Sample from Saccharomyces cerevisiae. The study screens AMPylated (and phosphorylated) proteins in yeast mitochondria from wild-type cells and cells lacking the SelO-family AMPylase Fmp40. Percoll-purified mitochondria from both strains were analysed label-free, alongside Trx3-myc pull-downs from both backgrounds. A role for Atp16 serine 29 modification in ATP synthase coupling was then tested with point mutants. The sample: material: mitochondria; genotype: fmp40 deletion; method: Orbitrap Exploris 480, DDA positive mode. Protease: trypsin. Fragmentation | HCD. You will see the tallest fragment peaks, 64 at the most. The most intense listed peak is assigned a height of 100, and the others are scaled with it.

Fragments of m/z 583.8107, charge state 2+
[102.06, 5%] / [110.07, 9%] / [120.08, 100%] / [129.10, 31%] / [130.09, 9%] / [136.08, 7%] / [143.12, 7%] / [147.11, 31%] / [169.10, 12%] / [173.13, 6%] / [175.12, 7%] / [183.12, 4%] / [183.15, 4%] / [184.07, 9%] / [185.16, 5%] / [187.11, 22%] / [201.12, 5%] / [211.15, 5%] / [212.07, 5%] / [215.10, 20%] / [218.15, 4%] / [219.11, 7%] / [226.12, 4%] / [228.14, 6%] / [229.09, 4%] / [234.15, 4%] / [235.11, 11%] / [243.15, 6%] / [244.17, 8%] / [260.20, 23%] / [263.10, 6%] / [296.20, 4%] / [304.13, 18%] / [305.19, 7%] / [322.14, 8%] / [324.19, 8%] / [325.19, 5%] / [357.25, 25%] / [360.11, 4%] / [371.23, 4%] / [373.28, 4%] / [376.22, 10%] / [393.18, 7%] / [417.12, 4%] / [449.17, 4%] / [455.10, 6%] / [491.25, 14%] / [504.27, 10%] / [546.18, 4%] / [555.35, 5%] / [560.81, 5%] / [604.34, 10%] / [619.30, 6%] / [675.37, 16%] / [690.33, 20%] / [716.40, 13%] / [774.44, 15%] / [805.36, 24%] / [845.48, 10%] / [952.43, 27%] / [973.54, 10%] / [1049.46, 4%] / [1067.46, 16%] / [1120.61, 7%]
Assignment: SSFAVALN(deam)AASK
ID confidence: high, 99%
PTMs: deamidation on N8; Elemental formula: C51H83N13O18; Monoisotopic mass: 1165.5979 Da; Mass error: +7.7 ppm; Matched intensity: 40%; Bonds covered: 9 of 11; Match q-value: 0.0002; Species: Saccharomyces cerevisiae; Precursor neutral mass: 1165.607 Da
Peak identities: imm. F (120.08), y1+ (147.11), y1-H2O+ (129.10), b3-H2O+ (304.13), y7+ (675.37), y8+ (774.44), y5+ (491.25), y4+ (376.22), y9+ (845.48), y6+ (604.34), y1-NH3+ (130.09), b3+ (322.14), y3+ (305.19), b4+ (393.18), y2+ (234.15)